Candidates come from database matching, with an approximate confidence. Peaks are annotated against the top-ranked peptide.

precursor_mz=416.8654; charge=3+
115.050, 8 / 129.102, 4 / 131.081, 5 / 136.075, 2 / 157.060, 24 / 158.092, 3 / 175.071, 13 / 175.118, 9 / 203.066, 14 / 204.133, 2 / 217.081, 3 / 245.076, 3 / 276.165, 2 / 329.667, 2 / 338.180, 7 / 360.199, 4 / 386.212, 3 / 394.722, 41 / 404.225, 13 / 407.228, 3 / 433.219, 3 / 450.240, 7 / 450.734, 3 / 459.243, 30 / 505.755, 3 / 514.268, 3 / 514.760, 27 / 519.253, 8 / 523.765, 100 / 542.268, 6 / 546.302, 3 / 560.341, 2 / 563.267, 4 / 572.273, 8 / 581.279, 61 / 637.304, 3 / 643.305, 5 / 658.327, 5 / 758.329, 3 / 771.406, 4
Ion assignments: 158.092 -> y1-NH3, 175.071 -> a2, 175.118 -> y1, 203.066 -> b2, 217.081 -> internal-DE-CO, 245.076 -> internal-DE, 276.165 -> y2, 329.667 -> y5-NH3^2+, 338.180 -> y5^2+, 386.212 -> y3-H2O, 394.722 -> y6^2+, 404.225 -> y3, 450.240 -> y7-H2O^2+, 450.734 -> y7-NH3^2+, 459.243 -> y7^2+, 514.760 -> y8-H2O^2+, 519.253 -> y4, 523.765 -> y8^2+, 572.273 -> y9-H2O^2+, 581.279 -> y9^2+, 658.327 -> y5-NH3, 771.406 -> y6-NH3
Leading candidate: SDEELRDQTR
Certainty: 0.99
Molecular formula: C48H81N17O22
Precursor mass error: +0.1 ppm
Share of listed intensity explained: 81%
Cleavages seen: 9 of 9

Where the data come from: The sample: material: cell lysate; treatment: vehicle (DMSO); time: 4 h. Enzymatic digestion was performed using trypsin. MS/MS acquired on Orbitrap Fusion.